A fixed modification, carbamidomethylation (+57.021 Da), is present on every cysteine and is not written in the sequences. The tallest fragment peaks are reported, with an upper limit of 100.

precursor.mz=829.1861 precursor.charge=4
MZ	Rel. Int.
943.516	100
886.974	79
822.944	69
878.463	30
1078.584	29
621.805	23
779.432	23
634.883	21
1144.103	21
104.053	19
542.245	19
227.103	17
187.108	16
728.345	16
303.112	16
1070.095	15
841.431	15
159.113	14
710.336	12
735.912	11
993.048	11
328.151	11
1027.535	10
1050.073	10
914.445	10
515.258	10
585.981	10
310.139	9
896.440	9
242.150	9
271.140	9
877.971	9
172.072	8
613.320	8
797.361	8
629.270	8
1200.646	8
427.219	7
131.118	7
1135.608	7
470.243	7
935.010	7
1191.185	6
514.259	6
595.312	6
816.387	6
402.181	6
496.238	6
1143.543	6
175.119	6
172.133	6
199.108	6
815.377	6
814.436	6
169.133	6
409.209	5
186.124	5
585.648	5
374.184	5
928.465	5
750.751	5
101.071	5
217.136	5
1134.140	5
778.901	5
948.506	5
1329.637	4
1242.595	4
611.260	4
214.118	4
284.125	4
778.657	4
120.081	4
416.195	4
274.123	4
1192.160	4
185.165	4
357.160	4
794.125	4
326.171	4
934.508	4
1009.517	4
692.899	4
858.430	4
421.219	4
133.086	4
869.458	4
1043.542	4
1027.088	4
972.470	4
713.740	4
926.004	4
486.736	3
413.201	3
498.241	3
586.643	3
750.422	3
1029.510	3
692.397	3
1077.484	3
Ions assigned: 943.516 [y17++] | 886.974 [y16++] | 822.944 [y15++] | 878.463 [y16-NH3++] | 1078.584 [y20++] | 779.432 [y14++] | 634.883 [y11++] | 1144.103 [y21++] | 104.053 [imm(M)] | 542.245 [int(PETVD)] | 227.103 [int(PE)] | 187.108 [b2] | 728.345 [b7] | 303.112 [int(MGN)] | 159.113 [a2] | 710.336 [b7-H2O] | 735.912 [y13++] | 993.048 [y18++] | 328.151 [int(PET)] | 1027.535 [b10] | 1050.073 [y19++] | 914.445 [b9] | 310.139 [int(PET-H2O)] | 896.440 [b9-H2O] | 242.150 [int(LQ)] | 271.140 [int(GNV)] | 877.971 [y16-H2O++] | 172.072 [int(GN)] | 613.320 [b6] | 797.361 [b8-H2O] | 1200.646 [y22++] | 427.219 [int(PETV)] | 935.010 [y17-NH3++] | 595.312 [b6-H2O] | 402.181 [int(MGNV)] | 496.238 [b5-H2O] | 175.119 [y1] | 199.108 [int(PE-CO)] | 815.377 [b8] | 814.436 [y15-NH3++] | 186.124 [int(NV-CO)] | 101.071 [imm(Q)] | 1329.637 [b13] | 214.118 [int(NV)] | 416.195 [int(IMGN)] | 934.508 [y17-H2O++] | 1009.517 [b29+++] | 692.899 [y12++ iso1] | 413.201 [b4] | 692.397 [y12++]
Candidate: VSPETVDSVIMGNVLQSSSDAIYLARHVGLR, confident, 99%
Modified residues: none | Calculated mass: 3312.7136 Da | Precursor error: +0.5 ppm | Protein: 3-ketoacyl-CoA thiolase, mitochondrial (ACAA2, P42765) | Species: Homo sapiens | Stretches of unproven order: V1-S2, P3-E4, T5-V6, A21-G29

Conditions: Sample organism: Homo sapiens. Recorded for this sample: method: Q Exactive, LC-MS/MS. Proteins were subjected to digestion with trypsin. How were the ions fragmented? By HCD.